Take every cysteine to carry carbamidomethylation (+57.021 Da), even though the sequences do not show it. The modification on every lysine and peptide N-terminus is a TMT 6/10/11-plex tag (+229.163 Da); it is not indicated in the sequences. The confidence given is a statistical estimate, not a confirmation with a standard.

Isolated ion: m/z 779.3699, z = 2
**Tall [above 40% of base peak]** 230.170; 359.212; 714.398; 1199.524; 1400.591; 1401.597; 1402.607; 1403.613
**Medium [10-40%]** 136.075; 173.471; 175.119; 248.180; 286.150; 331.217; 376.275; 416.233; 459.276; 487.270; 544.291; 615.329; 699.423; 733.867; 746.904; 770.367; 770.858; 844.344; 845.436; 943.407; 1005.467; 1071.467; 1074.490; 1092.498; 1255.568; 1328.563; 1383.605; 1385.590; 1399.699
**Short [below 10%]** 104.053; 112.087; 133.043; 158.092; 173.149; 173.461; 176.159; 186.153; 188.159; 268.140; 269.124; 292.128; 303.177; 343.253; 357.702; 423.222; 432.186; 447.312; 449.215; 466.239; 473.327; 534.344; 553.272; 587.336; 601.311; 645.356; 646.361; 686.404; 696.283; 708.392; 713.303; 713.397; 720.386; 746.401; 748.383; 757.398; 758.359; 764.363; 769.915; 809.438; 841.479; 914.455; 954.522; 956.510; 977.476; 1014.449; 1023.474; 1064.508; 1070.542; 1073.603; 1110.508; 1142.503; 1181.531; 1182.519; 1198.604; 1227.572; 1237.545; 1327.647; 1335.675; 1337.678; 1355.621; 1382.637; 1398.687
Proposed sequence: EGAGAVMCSYQR
Confidence in the match: confident, 99%
Alternative assignments: nothing close
Chemical formula: C61[13C]4H105N18[15N]O21S2
Theoretical neutral mass: 1556.7278 Da
Share of listed intensity explained: 52%
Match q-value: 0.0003
From protein: Beta-glucosidase cel3A (CTHT_0046670, G0S9P9)
Order not fixed by the main ion series: none
Fragment ions:
immonium M	104.05
immonium R-NH3	112.09
immonium C(cam)	133.04
immonium Y	136.08
y1-NH3	158.09
y1	175.12
tag ion	230.17
y2-NH3	286.15
int(YQ)	292.13
y2	303.18
a1	331.22
b1	359.21
b2	416.23
y3-NH3	449.22
a3	459.28
y3	466.24
b3	487.27
b4	544.29
y4	553.27
a5	587.34
b5	615.33
a6	686.40
y5	713.30
b6	714.40
p-H2O^2	770.37
p-NH3^2	770.86
y6	844.34
b7	845.44
y7	943.41
a8	977.48
b8	1005.47
y8	1014.45
a9	1064.51
y9	1071.47
b9-H2O	1074.49
b9	1092.50
y10	1142.50
y11	1199.52
a10	1227.57
b10-H2O	1237.55
b10	1255.57

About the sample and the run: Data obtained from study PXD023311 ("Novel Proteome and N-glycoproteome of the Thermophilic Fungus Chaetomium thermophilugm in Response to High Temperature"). Sample organism: Thermochaetoides thermophila. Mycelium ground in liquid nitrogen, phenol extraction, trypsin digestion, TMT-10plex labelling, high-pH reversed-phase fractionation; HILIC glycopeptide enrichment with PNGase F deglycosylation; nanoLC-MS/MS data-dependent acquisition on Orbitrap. Conditions of this sample: strain: CGMCC 3.17990; material: mycelium; medium: CCM medium; time: 3 days growth; temperature: 30, 50 and 55 °C mixed in one TMT set; fraction: 1. The proteins were cleaved with trypsin. Data were collected with HCD fragmentation on Q Exactive Plus.